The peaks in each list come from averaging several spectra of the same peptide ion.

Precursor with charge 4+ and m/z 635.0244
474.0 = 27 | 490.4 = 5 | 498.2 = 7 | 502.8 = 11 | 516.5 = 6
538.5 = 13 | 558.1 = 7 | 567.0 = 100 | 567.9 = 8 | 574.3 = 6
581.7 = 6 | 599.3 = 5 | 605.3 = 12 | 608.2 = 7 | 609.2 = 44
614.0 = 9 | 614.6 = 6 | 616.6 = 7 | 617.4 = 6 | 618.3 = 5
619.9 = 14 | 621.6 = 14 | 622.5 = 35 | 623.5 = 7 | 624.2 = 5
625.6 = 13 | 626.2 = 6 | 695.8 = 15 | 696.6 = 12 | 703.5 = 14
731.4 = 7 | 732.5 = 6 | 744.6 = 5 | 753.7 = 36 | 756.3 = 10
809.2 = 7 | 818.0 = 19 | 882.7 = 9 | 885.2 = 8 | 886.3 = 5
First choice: EKEEEEEEDEEGEGNRETTIR (90%)
Formula: C99H157N29O49
Explained intensity: 55%
Order not fixed by the main ion series: E1-E6, G14-E17, T18-R21
Fragment annotation:
mz,ion
474.0,y8^2+
490.4,y4
498.2,b4-H2O
502.8,y13^3+
538.5,y9^2+
567.0,y10^2+
622.5,y11-H2O^2+
695.8,y12^2+
703.5,b11^2+
753.7,y13^2+
756.3,b6-H2O
818.0,y14^2+
882.7,y15^2+

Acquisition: Organism of origin: Rattus norvegicus. Precursor fragmentation: CID. Fragment masses are of low resolution, good to about 0.5 m/z.